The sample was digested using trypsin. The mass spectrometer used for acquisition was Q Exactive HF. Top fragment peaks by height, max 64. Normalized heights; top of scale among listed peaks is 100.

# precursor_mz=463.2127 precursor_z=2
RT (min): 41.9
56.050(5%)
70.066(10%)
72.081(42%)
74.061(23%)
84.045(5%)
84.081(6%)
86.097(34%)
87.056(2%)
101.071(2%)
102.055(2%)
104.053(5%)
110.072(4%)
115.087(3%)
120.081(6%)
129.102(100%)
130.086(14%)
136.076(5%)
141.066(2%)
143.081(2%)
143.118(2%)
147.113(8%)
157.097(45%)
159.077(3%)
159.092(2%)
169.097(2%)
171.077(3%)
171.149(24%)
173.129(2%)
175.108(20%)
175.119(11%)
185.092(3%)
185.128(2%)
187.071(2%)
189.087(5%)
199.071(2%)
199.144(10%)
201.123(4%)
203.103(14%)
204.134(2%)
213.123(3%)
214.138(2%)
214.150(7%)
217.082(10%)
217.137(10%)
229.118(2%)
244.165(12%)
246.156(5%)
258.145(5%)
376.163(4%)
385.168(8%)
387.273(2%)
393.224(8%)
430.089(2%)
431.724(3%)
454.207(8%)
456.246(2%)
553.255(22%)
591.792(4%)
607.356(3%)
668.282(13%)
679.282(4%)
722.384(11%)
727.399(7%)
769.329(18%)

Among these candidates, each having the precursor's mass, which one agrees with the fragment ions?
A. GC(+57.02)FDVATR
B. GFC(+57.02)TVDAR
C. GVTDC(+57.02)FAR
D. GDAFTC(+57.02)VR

Pick C, GVTDC(+57.02)FAR. b and y ion matches: 1 for A, 2 for B, 9 for C and 1 for D.

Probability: 0.99
Fragment annotation: {"immonium V": 72.081, "immonium T": 74.061, "immonium F": 120.081, "a2": 129.102, "b2": 157.097, "int(VT-CO)": 173.129, "y1": 175.119, "int(TD-CO)": 189.087, "int(TD-H2O)": 199.071, "int(VT)": 201.123, "int(TD)": 217.082, "y2": 246.156, "b3": 258.145, "y6-H2O++": 376.163, "y6++": 385.168, "y3": 393.224, "precursor-H2O++": 454.207, "y4": 553.255, "y5": 668.282, "y6": 769.329}